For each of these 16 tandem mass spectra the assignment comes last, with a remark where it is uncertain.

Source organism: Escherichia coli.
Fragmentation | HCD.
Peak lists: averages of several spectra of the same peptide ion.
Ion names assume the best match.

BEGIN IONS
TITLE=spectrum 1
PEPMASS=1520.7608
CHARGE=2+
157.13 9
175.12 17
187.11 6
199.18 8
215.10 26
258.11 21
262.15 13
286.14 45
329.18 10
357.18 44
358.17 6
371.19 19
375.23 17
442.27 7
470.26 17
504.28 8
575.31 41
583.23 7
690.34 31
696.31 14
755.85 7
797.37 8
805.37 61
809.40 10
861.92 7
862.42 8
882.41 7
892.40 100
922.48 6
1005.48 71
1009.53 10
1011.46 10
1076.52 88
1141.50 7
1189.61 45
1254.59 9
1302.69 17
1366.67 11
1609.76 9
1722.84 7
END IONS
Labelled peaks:
- 175.12: y1+
- 187.11: a2+
- 215.10: b2+
- 258.11: internal DAA
- 262.15: y2+
- 286.14: b3+
- 329.18: a4+
- 357.18: b4+
- 358.17: b4+ isotope
- 371.19: internal DAAI
- 375.23: y3+
- 442.27: a5+
- 470.26: b5+
- 504.28: y4+
- 575.31: y5+
- 690.34: y6+
- 797.37: b8-H2O+
- 805.37: y7+
- 892.40: y8+
- 1005.48: y9+
- 1009.53: b10-H2O+
- 1076.52: y10+
- 1189.61: y11+
- 1302.69: y12+
Ranked matches:
  VDAAIEESVIAHM[Oxidation]NELLIALSDDAELSR	98%
Monoisotopic mass: 3039.5070 Da; Cleavages seen: 16 of 27; Protein's organism: Escherichia coli; Residues the ladder does not order: V1-D2, E6-L16

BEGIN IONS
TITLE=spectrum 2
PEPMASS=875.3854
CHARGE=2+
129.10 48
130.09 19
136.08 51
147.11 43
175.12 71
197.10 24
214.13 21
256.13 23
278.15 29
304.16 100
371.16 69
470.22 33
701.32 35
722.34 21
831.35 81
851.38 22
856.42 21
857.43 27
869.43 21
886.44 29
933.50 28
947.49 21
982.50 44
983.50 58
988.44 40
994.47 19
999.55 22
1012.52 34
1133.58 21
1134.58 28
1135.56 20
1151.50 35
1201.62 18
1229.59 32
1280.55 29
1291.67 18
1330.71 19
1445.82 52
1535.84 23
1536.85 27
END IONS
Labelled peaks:
- 129.10: y1-H2O+
- 130.09: y1-NH3+
- 136.08: Imm-Y
- 147.11: y1+
- 256.13: b2+
- 278.15: y2+
- 371.16: b3+
- 470.22: b4+
- 722.34: y6+
- 851.38: y7+
- 988.44: y8+
- 1151.50: y9+
- 1280.55: y10+
Ranked matches:
  [Formyl]-LNDVEYHESIDEMK	99%
Monoisotopic mass: 1748.7563 Da; Cleavages seen: 9 of 13; Protein's organism: Escherichia coli; Residues the ladder does not order: L1-N2, S9-E12

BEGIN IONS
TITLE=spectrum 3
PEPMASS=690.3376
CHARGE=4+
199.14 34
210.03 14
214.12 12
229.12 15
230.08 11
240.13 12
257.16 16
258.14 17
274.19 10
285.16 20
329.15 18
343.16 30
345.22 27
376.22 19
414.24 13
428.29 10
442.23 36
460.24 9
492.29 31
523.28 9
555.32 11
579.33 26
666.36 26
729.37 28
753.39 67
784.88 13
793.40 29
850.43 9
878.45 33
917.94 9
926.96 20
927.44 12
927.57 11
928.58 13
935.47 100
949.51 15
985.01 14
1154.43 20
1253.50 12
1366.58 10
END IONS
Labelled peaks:
- 229.12: b2+
- 257.16: y2-NH3+
- 274.19: y2+
- 329.15: internal DNV
- 343.16: b3+
- 345.22: y3+
- 414.24: a4+
- 442.23: b4+
- 492.29: y4+
- 579.33: y5+
- 666.36: y6+
- 753.39: y7+
- 949.51: y9+
Ranked matches:
  IDNVLVCPNSNCISHAEPVSSSFAVR	90%
Monoisotopic mass: 2757.3214 Da; Cleavages seen: 10 of 25; Protein's organism: Escherichia coli; Residues the ladder does not order: I1-D2, L5-E17, P18-V19, V25-R26

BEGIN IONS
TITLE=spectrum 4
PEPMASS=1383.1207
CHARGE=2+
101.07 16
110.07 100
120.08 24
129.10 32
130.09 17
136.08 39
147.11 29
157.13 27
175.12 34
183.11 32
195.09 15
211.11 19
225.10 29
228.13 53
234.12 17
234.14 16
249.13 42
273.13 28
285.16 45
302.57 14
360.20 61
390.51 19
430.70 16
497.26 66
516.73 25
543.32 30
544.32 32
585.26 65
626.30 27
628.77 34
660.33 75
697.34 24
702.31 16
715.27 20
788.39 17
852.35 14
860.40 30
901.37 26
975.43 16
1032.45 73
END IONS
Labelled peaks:
- 101.07: Imm-Q
- 110.07: Imm-H
- 120.08: Imm-F
- 136.08: Imm-Y
- 175.12: y1+
- 360.20: y3+
- 497.26: y4+
- 626.30: y5+
- 697.34: y6+
- 702.31: y12++
- 860.40: y7+
- 975.43: y8+
- 1032.45: y9+
Ranked matches:
  M[Oxidation]LDAGMNVMRLNFSHGDYAEHGQR	35%
  MLDAGMNVM[Oxidation]RLNFSHGDYAEHGQR	30%
  MLDAGM[Oxidation]NVMRLNFSHGDYAEHGQR	25%
Protein's organism: Escherichia coli

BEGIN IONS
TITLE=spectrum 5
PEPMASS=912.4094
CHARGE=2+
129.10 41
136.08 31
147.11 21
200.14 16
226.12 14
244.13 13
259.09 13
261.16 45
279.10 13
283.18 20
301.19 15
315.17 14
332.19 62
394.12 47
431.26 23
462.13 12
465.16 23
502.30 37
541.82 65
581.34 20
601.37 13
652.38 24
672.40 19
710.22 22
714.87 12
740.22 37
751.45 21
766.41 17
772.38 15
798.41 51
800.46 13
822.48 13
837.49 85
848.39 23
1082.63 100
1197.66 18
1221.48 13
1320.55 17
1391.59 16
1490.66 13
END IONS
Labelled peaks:
- 129.10: y1-H2O+
- 136.08: Imm-Y
- 147.11: y1+
- 244.13: y2-NH3+
- 261.16: y2+
- 279.10: b2+
- 315.17: y3-NH3+
- 332.19: y3+
- 394.12: b3+
- 431.26: y4+
- 465.16: b4+
- 502.30: y5+
- 601.37: y6+
- 672.40: y7+
- 800.46: y8+
Ranked matches:
  YDDAC[Carboxymethyl]DPK[Carboxymethyl]QAVAVANK	99%
Monoisotopic mass: 1822.8043 Da; Cleavages seen: 11 of 15; Residues the ladder does not order: Y1-D2, C5-K8

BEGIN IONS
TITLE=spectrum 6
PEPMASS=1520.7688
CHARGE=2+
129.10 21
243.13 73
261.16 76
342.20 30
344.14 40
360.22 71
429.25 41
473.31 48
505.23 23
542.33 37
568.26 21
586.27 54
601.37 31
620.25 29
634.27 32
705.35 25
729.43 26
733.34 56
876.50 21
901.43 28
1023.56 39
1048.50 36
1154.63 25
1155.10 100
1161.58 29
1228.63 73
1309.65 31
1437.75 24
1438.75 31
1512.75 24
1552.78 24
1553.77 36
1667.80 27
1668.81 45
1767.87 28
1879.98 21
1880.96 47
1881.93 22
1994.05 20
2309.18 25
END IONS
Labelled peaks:
- 129.10: y1-H2O+
- 243.13: b2+
- 261.16: y2+
- 342.20: b3+
- 344.14: internal VED
- 360.22: y3+
- 429.25: internal PAFI
- 473.31: y4+
- 542.33: internal PAFIL
- 568.26: b5-H2O+
- 586.27: b5+
- 601.37: y5+
- 705.35: a6+
- 729.43: y6+
- 733.34: b6+
- 876.50: y7+
- 901.43: b8+
- 1023.56: y8+
- 1048.50: b9+
- 1161.58: b10+
- 1309.65: y11+
- 1437.75: y12+
- 1438.75: y12+ isotope
- 1552.78: y13+
- 1553.77: y13+ isotope
- 1667.80: y14+
- 1668.81: y14+ isotope
Ranked matches:
  IEVEDFPAFILVDDKGNDFFQQIVNK	99%
Monoisotopic mass: 3039.5230 Da; Cleavages seen: 18 of 25; Protein's organism: Escherichia coli; Residues the ladder does not order: I1-E2, E4-D5, P7-A8, L11-V12, G16-D18, N25-K26

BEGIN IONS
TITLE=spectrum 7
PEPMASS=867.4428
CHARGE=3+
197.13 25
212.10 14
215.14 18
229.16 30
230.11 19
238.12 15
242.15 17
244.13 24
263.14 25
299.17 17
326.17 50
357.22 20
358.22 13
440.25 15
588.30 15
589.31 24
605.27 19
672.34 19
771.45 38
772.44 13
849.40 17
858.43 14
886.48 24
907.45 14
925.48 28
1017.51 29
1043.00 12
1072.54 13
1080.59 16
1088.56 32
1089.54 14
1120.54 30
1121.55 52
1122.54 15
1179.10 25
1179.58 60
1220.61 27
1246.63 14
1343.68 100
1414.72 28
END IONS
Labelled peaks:
- 212.10: internal SAA-H2O
- 230.11: internal SAA
- 242.15: internal VAA
- 299.17: b3+
- 672.34: y13++
- 771.45: y7+
- 886.48: y8+
- 925.48: b11+
- 1017.51: y9+
- 1088.56: y10+
- 1089.54: y10+ isotope
- 1246.63: y12+
- 1343.68: y13+
- 1414.72: y14+
Ranked matches:
  QAVVAAAAGADF[Deamidated]IAPSAAMDGQVQAIR	90%
Monoisotopic mass: 2599.3064 Da; Cleavages seen: 9 of 26; Protein's organism: Escherichia coli; Residues the ladder does not order: Q1-V3, V4-D11, F12-I13, S16-A17, G21-R27

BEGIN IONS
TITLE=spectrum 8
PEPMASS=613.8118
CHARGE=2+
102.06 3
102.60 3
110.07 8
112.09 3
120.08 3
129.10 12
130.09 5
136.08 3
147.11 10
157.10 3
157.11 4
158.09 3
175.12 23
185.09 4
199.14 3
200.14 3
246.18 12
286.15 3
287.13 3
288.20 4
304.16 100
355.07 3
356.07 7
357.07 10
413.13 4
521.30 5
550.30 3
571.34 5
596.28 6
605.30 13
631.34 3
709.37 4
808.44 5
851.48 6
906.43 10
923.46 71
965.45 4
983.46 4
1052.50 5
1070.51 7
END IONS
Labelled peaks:
- 102.06: Imm-E
- 112.09: Imm-R-NH3
- 120.08: Imm-F
- 136.08: Imm-Y
- 157.11: y1-H2O+
- 158.09: y1-NH3+
- 175.12: y1+
- 286.15: y2-H2O+
- 287.13: y2-NH3+
- 304.16: y2+
- 596.28: b4+
- 605.30: p-NH3++
- 631.34: y5+
- 709.37: b5+
- 808.44: b6+
- 906.43: b7-NH3+
- 923.46: b7+
- 1052.50: b8+
- 1070.51: y8+
Ranked matches:
  RYFEIVDER	99%
Monoisotopic mass: 1225.6091 Da; Cleavages seen: 6 of 8; Residues the ladder does not order: Y2-E4

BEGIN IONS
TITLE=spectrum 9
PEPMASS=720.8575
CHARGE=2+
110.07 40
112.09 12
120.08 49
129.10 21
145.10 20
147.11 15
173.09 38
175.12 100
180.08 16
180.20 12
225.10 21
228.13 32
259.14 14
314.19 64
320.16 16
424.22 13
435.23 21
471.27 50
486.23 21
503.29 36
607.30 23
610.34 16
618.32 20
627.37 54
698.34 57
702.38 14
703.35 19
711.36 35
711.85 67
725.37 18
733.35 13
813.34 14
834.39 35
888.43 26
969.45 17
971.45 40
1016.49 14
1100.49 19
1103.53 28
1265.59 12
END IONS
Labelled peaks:
- 110.07: Imm-H
- 112.09: Imm-R-NH3
- 175.12: y1+
- 228.13: b3+
- 259.14: y2-NH3+
- 486.23: y8++
- 503.29: y4+
- 618.32: y5+
- 711.85: p-H2O++
- 733.35: y6+
- 834.39: y7+
- 971.45: y8+
- 1100.49: y9+
Ranked matches:
  AGVLEHTDN[Deamidated]NLTR	95%
Monoisotopic mass: 1439.7005 Da; Cleavages seen: 8 of 12; Residues the ladder does not order: A1-V3, N10-T12

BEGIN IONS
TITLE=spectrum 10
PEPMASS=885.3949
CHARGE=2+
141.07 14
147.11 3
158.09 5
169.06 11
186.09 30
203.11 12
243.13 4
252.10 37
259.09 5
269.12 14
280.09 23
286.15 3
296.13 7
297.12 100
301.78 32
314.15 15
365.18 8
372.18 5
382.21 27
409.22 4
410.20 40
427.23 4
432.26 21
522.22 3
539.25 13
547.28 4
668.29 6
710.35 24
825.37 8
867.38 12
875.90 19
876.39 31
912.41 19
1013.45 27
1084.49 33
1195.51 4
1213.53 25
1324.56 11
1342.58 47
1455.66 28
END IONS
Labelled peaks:
- 147.11: y1+
- 243.13: internal IE
- 259.09: internal EE
- 286.15: internal RE
- 297.12: b2-H2O+
- 372.18: internal IEE
- 410.20: b3-H2O+
- 432.26: y3+
- 539.25: b4-H2O+
- 547.28: y4+
- 668.29: b5-H2O+
- 710.35: y5+
- 825.37: y6+
- 876.39: p-H2O++
- 912.41: y7+
- 1013.45: y8+
- 1084.49: y9+
- 1195.51: y10-H2O+
- 1213.53: y10+
- 1324.56: y11-H2O+
- 1342.58: y11+
- 1455.66: y12+
Ranked matches:
  [Carboxymethyl]-QQIEEATSDYDREK	99%
Monoisotopic mass: 1768.7752 Da; Cleavages seen: 11 of 13; Protein's organism: Escherichia coli; Residues the ladder does not order: Q1-Q2, R12-E13

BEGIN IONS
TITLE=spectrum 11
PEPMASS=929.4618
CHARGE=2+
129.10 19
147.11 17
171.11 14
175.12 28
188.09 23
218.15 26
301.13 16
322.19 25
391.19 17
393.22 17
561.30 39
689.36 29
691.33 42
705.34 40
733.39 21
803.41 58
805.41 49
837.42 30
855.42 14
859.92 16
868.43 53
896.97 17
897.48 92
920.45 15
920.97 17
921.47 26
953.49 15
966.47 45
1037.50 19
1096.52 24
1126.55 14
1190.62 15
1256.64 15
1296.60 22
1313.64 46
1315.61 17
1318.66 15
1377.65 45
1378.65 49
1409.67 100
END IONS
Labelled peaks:
- 129.10: y1-H2O+
- 147.11: y1+
- 218.15: y2+
- 322.19: b3+
- 393.22: b4+
- 805.41: y16-CH4SO++
- 837.42: y16++
- 855.42: y8+
- 920.45: p-H2O++
- 920.97: p-NH3++
- 921.47: p-NH3++ isotope
- 1190.62: y11+
- 1318.66: y13+
Ranked matches:
  LAHAM[Oxidation]GAHVVAF[Deamidated]TTSEAK	99%
Monoisotopic mass: 1856.9091 Da; Cleavages seen: 8 of 17; Protein's organism: Escherichia coli; Residues the ladder does not order: L1-A2, G6-A7, H8-V10, A11-E16

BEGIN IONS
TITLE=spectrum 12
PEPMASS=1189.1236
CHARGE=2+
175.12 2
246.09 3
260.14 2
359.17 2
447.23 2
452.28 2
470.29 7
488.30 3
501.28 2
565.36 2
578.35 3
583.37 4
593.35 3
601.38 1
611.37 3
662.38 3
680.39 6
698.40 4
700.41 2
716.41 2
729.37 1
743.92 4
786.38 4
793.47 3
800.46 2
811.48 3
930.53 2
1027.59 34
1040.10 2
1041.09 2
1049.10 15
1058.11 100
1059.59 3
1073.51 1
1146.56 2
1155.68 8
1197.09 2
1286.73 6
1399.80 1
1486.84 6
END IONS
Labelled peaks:
- 175.12: y1+
- 246.09: b2+
- 260.14: internal MK
- 447.23: y4+
- 578.35: y11++
- 700.41: y13++
- 743.92: y14++
- 800.46: y15++
- 930.53: y9+
- 1027.59: y10+
- 1073.51: b10-H2O+
- 1155.68: y11+
- 1286.73: y12+
- 1399.80: y13+
- 1486.84: y14+
Ranked matches:
  NMM[Oxidation]GAKEISLMKPGSLLINASR	80%
  NM[Oxidation]MGAKEISLMKPGSLLINASR	5%
Protein's organism: Escherichia coli

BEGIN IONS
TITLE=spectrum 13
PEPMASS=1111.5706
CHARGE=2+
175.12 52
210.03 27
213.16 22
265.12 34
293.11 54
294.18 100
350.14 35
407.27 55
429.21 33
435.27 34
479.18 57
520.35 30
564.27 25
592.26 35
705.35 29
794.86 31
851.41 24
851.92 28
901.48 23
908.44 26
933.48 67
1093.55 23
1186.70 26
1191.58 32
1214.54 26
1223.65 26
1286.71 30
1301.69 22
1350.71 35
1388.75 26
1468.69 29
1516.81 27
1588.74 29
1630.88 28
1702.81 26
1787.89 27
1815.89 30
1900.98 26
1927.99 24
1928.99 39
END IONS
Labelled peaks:
- 265.12: a2+
- 293.11: b2+
- 294.18: y2+
- 350.14: b3+
- 407.27: y3+
- 429.21: internal EGEI
- 479.18: b4+
- 520.35: y4+
- 564.27: a5+
- 592.26: b5+
- 705.35: b6+
- 851.92: b15++
- 908.44: b16++
- 1186.70: y10+
- 1301.69: y11+
- 1388.75: y12+
- 1630.88: y14+
- 1702.81: b15+
- 1787.89: a16+
- 1815.89: b16+
- 1900.98: a17+
- 1928.99: b17+
Ranked matches:
  YEGEIIQ[Deamidated]SDRPGENILLFK	99%
Monoisotopic mass: 2221.1267 Da; Cleavages seen: 11 of 18; Protein's organism: Escherichia coli; Residues the ladder does not order: Y1-E2, R10-I15, F18-K19

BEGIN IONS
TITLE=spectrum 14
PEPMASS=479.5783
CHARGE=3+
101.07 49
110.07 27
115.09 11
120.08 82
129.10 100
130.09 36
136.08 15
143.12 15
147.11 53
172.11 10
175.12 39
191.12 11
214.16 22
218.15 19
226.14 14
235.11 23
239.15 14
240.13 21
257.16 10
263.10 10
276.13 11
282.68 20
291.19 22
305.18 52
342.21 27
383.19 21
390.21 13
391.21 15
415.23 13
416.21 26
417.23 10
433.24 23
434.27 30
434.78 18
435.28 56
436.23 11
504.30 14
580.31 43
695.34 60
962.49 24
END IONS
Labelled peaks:
- 101.07: Imm-Q
- 120.08: Imm-F
- 129.10: y1-H2O+
- 130.09: y1-NH3+
- 147.11: y1+
- 218.15: y2+
- 305.18: y3+
- 383.19: internal PGLD
- 415.23: y4-H2O+
- 416.21: y4-NH3+
- 433.24: y4+
- 580.31: y5+
- 695.34: y6+
- 962.49: y9+
Ranked matches:
  M[Oxidation]AKQPGLDFQSAK	99%
Monoisotopic mass: 1435.7130 Da; Cleavages seen: 7 of 12; Protein's organism: Escherichia coli; Residues the ladder does not order: M1-Q4, P5-L7

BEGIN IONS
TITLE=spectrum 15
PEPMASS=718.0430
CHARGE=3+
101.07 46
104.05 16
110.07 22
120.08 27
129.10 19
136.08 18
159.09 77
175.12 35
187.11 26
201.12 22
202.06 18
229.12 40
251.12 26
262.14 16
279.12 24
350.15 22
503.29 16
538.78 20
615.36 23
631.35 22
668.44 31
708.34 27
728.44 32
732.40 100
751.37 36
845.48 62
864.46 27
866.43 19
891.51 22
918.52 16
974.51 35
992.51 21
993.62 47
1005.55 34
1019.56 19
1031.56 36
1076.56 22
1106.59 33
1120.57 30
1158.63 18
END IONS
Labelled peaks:
- 101.07: Imm-Q
- 110.07: Imm-H
- 159.09: Imm-W
- 175.12: y1+
- 201.12: internal TV
- 229.12: internal DI
- 503.29: y4+
- 631.35: y5+
- 732.40: y6+
- 751.37: b7+
- 845.48: y7+
- 864.46: b8+
- 974.51: b9-H2O+
- 992.51: b9+
- 1031.56: y8+
- 1076.56: p++
Ranked matches:
  INVHTADIQQ[Deamidated]WITQQTVR	85%
  INVHTADIQ[Deamidated]QWITQQTVR	10%
Monoisotopic mass: 2151.1073 Da; Cleavages seen: 9 of 17; Protein's organism: Escherichia coli; Residues the ladder does not order: I1-D7, Q15-V17

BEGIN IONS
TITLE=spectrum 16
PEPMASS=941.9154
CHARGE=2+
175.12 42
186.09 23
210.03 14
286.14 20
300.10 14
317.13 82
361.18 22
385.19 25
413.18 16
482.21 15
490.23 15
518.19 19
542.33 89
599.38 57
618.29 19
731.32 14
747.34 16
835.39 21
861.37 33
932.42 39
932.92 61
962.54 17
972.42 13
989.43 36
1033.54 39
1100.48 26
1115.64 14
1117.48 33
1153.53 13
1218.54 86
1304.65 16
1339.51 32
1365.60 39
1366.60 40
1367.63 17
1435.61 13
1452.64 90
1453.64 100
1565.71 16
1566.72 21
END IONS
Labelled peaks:
- 175.12: y1+
- 186.09: b2+
- 300.10: b3-NH3+
- 317.13: b3+
- 361.18: y3+
- 413.18: b4-NH3+
- 490.23: y4+
- 618.29: y5+
- 747.34: y6+
- 861.37: y7+
- 932.92: p-H2O++
- 972.42: y8-NH3+
- 989.43: y8+
- 1100.48: y9-NH3+
- 1117.48: y9+
- 1218.54: y10+
- 1366.60: y11+
- 1367.63: y11+ isotope
- 1435.61: y12-H2O+
- 1453.64: y12+
- 1566.72: y13+
Ranked matches:
  QGMISF[Deamidated]TQQNEQEADR	99%
Monoisotopic mass: 1881.8163 Da; Cleavages seen: 13 of 15; Protein's organism: Escherichia coli; Residues the ladder does not order: Q1-G2, A14-D15